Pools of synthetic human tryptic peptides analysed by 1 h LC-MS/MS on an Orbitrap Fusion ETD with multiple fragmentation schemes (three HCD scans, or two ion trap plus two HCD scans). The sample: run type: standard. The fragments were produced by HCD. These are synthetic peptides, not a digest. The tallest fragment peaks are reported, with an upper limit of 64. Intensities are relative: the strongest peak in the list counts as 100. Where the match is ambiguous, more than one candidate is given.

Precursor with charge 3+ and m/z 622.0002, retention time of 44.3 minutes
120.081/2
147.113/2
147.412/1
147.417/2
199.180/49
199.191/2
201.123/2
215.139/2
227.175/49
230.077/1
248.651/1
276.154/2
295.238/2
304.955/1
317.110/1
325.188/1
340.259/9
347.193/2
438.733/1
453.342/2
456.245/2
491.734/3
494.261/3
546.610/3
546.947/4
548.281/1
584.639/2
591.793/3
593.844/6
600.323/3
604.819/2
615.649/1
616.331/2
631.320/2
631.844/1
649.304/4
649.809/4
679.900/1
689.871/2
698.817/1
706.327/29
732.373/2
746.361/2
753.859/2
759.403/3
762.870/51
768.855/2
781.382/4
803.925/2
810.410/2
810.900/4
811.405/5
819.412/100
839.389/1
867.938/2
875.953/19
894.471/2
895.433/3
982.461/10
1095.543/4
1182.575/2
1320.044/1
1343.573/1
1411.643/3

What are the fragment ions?
y14^2 819.412; y13^2 762.870; b2 227.175; a2 199.180; y12^2 706.327; y15^2 875.953; y8 982.461; b3 340.259; y14-NH3^2 13C 811.405; y14-NH3^2 810.900; y14^3 13C 546.947; y11^2 13C 649.809; y11^2 649.304; y9 1095.543; y7 895.433; y10^2 591.793; y4 494.261; y8^2 491.734; y14^3 546.610; b13^2 759.403; y12 1411.643; y14-H2O^2 810.410; p-NH3^3 616.331; immonium F 120.081; y13-H2O^2 753.859; y10 1182.575; y1 147.113; b4 453.342; y5 631.320; y6 732.373; y3 347.193; int(ILND) 456.245; y2 276.154; int(SL) 201.123; int(NDS) 317.110; y9^2 548.281; int(ND) 230.077

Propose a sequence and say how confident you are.
ILILNDSLSYTHFAEK
Posterior probability: 0.99